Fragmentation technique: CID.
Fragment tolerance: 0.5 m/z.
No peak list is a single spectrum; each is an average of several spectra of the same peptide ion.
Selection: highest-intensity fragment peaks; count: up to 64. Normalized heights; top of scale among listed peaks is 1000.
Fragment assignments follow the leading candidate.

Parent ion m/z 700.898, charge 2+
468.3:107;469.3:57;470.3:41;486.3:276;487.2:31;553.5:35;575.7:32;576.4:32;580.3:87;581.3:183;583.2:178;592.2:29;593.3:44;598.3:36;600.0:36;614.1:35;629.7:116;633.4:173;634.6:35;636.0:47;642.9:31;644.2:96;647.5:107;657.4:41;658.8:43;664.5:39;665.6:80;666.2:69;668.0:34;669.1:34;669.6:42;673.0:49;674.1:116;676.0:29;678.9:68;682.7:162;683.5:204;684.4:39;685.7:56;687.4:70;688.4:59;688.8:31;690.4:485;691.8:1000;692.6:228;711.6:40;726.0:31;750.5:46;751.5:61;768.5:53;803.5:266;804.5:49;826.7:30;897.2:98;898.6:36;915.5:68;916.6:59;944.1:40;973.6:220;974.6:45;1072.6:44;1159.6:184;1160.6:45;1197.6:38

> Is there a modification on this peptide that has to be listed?
No reportable modification.

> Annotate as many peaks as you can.
486.3 [y5], 633.4 [y6 +F], 690.4 [y7 +G], 803.5 [y8 +I], 973.6 [y10 +GL], 1072.6 [y11 +V], 1159.6 [y12 +S], 598.3 [b6], 711.6 [b7 +I], 768.5 [b8 +G], 915.5 [b9 +F], 581.3 [b6-NH3], 750.5 [b8-H2O], 751.5 [b8-NH3], 683.5 [a7], 468.3 [b5-NH3 or y5-H2O], 580.3 [b6-H2O or y12^2], 691.8 [precursor-H2O^2], 487.2 [y5 isotope], 634.6 [y6 isotope], 804.5 [y8 isotope], 974.6 [y10 isotope], 1160.6 [y12 isotope]

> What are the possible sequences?
QISVGLIGFPNAGK - 99%